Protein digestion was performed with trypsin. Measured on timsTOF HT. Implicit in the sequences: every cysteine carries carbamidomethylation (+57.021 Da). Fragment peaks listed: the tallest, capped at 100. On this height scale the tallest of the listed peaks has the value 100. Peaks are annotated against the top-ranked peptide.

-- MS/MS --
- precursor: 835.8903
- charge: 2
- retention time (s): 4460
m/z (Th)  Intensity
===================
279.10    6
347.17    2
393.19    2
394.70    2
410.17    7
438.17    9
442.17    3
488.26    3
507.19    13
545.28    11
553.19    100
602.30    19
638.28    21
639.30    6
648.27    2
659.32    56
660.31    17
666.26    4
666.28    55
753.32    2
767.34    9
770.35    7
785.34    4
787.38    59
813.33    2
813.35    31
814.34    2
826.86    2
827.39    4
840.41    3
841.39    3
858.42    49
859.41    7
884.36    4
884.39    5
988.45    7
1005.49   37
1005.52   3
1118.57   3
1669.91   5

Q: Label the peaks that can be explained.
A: 488.26 -> y4, 545.28 -> y5, 602.30 -> y6, 659.32 -> y7, 787.38 -> y8, 858.42 -> y9, 1005.49 -> y10, 1118.57 -> y11, 438.17 -> b3, 553.19 -> b4, 666.28 -> b5, 813.35 -> b6, 884.39 -> b7, 770.35 -> y8-NH3, 841.39 -> y9-NH3, 648.27 -> b5-H2O, 410.17 -> a3, 638.28 -> a5, 279.10 -> internal YD, 347.17 -> internal FAQ

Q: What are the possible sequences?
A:
1. [-17.0265]-QYYDLFAQGGGQNAR (very high, 99%)